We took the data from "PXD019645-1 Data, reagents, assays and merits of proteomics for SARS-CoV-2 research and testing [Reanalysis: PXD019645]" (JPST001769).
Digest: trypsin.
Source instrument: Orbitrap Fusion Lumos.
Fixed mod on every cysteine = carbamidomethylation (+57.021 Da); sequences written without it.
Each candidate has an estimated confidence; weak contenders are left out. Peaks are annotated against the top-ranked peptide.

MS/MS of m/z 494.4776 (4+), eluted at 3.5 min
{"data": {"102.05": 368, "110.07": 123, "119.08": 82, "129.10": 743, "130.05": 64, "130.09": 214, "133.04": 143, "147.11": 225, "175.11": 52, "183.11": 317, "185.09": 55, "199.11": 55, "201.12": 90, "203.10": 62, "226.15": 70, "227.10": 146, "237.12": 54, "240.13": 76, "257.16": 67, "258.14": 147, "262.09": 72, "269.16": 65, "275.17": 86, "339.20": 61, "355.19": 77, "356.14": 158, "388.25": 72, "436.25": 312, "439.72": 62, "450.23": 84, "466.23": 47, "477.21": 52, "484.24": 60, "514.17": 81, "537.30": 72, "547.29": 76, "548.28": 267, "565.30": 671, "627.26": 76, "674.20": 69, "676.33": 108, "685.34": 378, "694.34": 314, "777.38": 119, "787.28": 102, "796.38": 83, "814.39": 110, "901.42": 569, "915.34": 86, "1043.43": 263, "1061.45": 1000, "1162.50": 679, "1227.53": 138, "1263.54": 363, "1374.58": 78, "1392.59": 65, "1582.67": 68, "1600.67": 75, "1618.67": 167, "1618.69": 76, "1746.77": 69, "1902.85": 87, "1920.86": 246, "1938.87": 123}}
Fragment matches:
- y1 +K, 147.11
- y2 +Q, 275.17
- y3 +L, 388.25
- y4 +C, 548.28
- y5 +H, 685.34
- y6 +E, 814.39
- y7 +S, 901.42
- y8 +C, 1061.45
- y9 +T, 1162.50
- y10 +T, 1263.54
- y11 +E, 1392.59
- y13 +PE, 1618.69
- y14 +K, 1746.77
- y1-H2O, 129.10
- y1-NH3, 130.09
- y2-H2O, 257.16
- y2-NH3, 258.14
- y8-H2O, 1043.43
- y11-H2O, 1374.58
- y13-H2O, 1600.67
- b3-H2O, 339.20
- b4-H2O, 436.25
- b5-H2O, 565.30
- b6-H2O, 694.34
- b7-NH3, 796.38
- a1, 102.05
- a2, 201.12
- internal-TT-CO, 175.11
- internal-TT-H2O, 185.09
- internal-PE-CO, 199.11
- internal-TT, 203.10
- internal-KP, 226.15
- internal-PE, 227.10
- internal-TC, 262.09
- internal-KPE, 355.19
- internal-PEE, 356.14
- internal-KPEE, 484.24
- Imm-H, 110.07
- Imm-C(cam), 133.04
Peptide matches: {"EVKPEETTCSEHCLQK": "confident, 99%"}
Modifications: only the fixed ones
Error: -0.5 ppm
Cleavages seen: 13 of 15
Observed mass: 1973.881 Da